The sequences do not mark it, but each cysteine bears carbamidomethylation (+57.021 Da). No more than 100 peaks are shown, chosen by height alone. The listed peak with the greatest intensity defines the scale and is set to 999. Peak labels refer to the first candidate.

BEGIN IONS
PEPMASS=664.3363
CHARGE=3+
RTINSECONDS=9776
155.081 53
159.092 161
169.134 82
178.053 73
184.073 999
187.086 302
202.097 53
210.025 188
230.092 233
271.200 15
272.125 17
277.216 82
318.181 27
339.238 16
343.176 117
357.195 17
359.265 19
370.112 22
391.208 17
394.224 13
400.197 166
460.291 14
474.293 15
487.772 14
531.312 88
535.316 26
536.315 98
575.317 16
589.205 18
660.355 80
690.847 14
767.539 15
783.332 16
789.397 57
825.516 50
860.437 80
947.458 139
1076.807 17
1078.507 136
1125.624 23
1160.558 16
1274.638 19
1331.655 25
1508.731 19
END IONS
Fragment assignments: 359.265 y3; 474.293 y4; 531.312 y5; 789.397 y7; 860.437 y8; 947.458 y9; 1078.507 y10; 1274.638 y12; 230.092 b1; 343.176 b2; 400.197 b3; 660.355 b5; 1331.655 b12; 1160.558 y11-NH3; 202.097 a1; 272.125 internal GDV; 318.181 internal LGF; 159.092 Imm-W
Suggested sequence: (+43.01)-WLGFLGPVMSAEEGDVIK
Confidence: good
Mods: carbamylation on the N-terminus
Calculated mass: 1989.9870 Da
Precursor mass error: +0.0 ppm
Cleavages seen: 13 of 17
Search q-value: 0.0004
Protein match: ferroxidase (cp, A0A1S3KL83)
Location: 92-109
Measured neutral mass: 1989.987 Da

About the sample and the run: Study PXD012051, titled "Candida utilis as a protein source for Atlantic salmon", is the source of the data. Sample origin: Salmo salar. Conditions of this sample: material: blood plasma. The peptides result from digestion with trypsin. Acquisition instrument: Q Exactive.